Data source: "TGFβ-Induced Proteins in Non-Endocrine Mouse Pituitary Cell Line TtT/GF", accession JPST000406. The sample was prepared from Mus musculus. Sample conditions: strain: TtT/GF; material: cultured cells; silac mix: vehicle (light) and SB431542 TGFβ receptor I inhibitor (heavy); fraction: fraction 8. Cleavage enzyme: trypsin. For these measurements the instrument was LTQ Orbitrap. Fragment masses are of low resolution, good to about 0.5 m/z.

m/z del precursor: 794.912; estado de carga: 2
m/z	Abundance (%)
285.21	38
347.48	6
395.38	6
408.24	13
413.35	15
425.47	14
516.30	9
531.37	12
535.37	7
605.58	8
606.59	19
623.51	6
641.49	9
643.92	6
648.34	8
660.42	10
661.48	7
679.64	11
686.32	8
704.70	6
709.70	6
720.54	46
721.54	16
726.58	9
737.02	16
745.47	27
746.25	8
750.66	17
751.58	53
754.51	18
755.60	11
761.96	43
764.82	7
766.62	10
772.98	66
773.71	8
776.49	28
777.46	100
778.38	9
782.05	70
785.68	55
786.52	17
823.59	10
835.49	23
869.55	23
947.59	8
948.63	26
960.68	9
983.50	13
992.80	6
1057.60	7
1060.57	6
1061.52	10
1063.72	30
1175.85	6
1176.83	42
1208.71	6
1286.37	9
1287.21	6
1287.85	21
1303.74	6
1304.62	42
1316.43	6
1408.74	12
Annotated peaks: y5 = 606.59; y6 +N = 720.54; y7 +D = 835.49; y8 +I = 948.63; y9 +D = 1063.72; y10 +L = 1176.83; y11 +Q = 1304.62; b2 +FH = 285.21; b3 +Q = 413.35; b5 +LD = 641.49; b6 +I = 754.51; b7 +D = 869.55; b8 +N = 983.50; b10 +PQ = 1208.71; b12 +SI = 1408.74; y11-NH3 = 1287.85; y11-H2O^2 = 643.92; b3-H2O = 395.38; b5-H2O = 623.51; parent-H2O^2 = 785.68; b6 13C = 755.60
Call: FHQLDIDNPQSIR[Label:13C(6)], probability 99%
Modifications: a heavy SILAC label on R13; Calculated monoisotopic mass: 1587.8101 Da; Explained intensity: 39%; Bonds covered: 9 of 12; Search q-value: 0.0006; Protein: Carbonyl reductase [NADPH] 1 (Cbr1, P48758); Protein positions: 59-71; Neutral mass: 1587.809 Da